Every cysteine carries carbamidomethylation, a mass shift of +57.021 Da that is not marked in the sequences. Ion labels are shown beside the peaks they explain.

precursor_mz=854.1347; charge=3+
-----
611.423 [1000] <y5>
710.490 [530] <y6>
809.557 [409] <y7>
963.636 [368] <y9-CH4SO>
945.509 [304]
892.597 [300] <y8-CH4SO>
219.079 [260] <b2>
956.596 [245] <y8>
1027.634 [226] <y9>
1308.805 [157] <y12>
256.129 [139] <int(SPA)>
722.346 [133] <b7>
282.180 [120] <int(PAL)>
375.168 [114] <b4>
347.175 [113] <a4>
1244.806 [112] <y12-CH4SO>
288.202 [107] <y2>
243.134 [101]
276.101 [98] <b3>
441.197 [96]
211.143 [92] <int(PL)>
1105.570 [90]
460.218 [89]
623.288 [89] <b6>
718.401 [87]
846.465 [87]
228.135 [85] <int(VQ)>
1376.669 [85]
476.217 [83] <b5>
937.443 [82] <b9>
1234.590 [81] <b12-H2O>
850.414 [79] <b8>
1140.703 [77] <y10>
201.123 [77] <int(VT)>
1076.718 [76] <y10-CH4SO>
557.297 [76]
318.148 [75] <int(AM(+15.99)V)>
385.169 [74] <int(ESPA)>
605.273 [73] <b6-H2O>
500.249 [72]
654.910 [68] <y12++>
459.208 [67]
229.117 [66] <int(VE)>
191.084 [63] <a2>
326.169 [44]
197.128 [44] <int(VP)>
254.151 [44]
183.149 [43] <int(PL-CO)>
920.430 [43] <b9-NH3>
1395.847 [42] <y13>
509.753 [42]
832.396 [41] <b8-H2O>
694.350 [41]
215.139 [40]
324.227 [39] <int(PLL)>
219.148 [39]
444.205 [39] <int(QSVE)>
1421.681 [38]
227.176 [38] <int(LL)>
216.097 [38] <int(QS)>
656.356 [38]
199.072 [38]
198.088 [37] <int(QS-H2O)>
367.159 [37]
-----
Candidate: M(+15.99)AGVTFVQSVESPALAM(+15.99)VVPLLLR
Assignment confidence: 99%
Alternative assignments: nothing close
PTMs: oxidation on M1 and oxidation on M17
Calculated monoisotopic mass: 2559.3805 Da
Precursor mass error: +0.7 ppm
Backbone bonds with an ion: 17 of 23
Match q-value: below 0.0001
Organism: Phaeodactylum tricornutum
Observed mass: 2559.382 Da
Order taken from the database: M1-A2, V10-E11, P13-A14, P20-L22, L23-R24

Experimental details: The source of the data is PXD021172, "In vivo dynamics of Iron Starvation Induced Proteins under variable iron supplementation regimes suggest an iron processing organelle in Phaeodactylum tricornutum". Biological source: Phaeodactylum tricornutum. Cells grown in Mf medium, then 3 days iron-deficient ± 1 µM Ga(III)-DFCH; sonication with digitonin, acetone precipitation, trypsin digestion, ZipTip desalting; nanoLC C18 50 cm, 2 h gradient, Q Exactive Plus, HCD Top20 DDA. The sample: material: cells. Proteins were digested with trypsin. Acquisition was done on Q Exactive Plus.